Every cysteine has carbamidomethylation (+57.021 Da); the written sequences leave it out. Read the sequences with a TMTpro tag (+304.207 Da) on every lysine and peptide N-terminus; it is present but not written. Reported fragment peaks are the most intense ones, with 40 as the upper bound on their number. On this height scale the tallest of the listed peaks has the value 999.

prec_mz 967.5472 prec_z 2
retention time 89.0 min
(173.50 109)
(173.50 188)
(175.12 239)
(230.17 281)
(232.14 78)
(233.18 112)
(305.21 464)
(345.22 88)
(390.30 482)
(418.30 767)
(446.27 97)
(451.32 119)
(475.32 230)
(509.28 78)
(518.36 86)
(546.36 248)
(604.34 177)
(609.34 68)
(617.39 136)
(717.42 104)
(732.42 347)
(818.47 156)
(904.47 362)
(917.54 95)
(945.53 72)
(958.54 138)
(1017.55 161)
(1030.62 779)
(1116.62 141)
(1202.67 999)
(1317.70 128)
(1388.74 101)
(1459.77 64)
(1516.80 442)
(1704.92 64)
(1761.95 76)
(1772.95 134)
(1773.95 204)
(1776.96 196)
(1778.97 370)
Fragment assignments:
| m/z | ion |
|---|---|
| 175.12 | y1 |
| 232.14 | y2 |
| 345.22 | y3 |
| 446.27 | y4 |
| 604.34 | y6 |
| 717.42 | y7 |
| 818.47 | y8 |
| 917.54 | y9 |
| 1030.62 | y10 |
| 1202.67 | y12 |
| 1317.70 | y13 |
| 1388.74 | y14 |
| 1459.77 | y15 |
| 1516.80 | y16 |
| 418.30 | b1 |
| 475.32 | b2 |
| 546.36 | b3 |
| 617.39 | b4 |
| 732.42 | b5 |
| 904.47 | b7 |
| 1017.55 | b8 |
| 1116.62 | b9 |
| 390.30 | a1 |
| 518.36 | a3 |
| 958.54 | precursor-H2O 2+ |
| 305.21 | cleaved tag |
Rank 1: IGAADGDLVTLGTTIGR (0.99)
Modifications: only the fixed ones
Error: -0.3 ppm
Explained intensity: 77%
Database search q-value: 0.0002
Organism: Rattus norvegicus
Neutral mass: 1933.080 Da

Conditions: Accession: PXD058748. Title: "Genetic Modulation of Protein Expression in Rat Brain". In terms of species, the sample is from Rattus norvegicus. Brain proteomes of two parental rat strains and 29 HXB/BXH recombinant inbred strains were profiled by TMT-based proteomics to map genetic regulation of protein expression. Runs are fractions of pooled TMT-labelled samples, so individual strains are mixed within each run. Experimental condition: material: whole brain. The protease used was trypsin. Instrument: Orbitrap Fusion, HCD.